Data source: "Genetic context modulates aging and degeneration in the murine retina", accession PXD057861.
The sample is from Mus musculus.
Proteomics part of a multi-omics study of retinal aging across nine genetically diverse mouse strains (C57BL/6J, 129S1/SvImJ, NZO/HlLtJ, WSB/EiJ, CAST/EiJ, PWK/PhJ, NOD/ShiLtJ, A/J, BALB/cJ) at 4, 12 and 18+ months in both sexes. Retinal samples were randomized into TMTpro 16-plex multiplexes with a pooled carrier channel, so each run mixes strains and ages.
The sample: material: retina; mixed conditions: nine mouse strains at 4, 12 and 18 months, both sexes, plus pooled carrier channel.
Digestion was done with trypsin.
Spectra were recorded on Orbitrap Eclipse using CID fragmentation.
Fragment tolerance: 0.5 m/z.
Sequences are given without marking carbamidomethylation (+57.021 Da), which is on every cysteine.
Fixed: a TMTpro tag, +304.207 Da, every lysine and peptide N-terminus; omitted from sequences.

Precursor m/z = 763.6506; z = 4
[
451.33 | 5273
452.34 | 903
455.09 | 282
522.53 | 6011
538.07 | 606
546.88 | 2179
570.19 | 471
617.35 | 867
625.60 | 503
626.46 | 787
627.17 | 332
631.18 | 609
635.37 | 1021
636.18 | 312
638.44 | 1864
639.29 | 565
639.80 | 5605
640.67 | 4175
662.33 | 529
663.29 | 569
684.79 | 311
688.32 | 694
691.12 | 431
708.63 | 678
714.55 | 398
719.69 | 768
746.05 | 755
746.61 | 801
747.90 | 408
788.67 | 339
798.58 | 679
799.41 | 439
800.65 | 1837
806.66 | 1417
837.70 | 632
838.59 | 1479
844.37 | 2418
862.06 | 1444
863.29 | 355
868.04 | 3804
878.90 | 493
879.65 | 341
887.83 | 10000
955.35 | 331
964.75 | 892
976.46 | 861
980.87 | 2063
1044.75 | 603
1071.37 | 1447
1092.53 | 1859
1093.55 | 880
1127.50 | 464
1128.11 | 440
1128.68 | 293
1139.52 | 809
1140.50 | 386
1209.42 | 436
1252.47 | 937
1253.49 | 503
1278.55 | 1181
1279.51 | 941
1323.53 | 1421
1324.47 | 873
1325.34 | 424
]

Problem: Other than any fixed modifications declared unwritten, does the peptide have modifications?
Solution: No modifications to list.

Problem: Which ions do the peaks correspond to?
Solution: 451.33 y1, 522.53 y2, 546.88 b6^2, 617.35 y3-H2O, 635.37 y3, 636.18 y3 iso1, 638.44 b2, 639.29 b2 iso1, 639.80 b7^2, 788.67 b10^2, 798.58 y4, 799.41 y4 iso1, 887.83 y13^2, 964.75 b5 or y6-H2O, 980.87 y14^2, 1044.75 y15^2, 1071.37 b15^2, 1092.53 b6, 1093.55 b6 iso1, 1278.55 b7, 1279.51 b7 iso1

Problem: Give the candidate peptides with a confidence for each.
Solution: FWPTQQWPAEDTDYAIYLAK 99%

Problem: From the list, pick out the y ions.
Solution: y1, y2, y3, y4, y13, y14 and y15.

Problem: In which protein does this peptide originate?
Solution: Regulator of G-protein signaling 9 (Rgs9, O54828), residues 108 to 127.

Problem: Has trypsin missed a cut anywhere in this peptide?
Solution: Zero.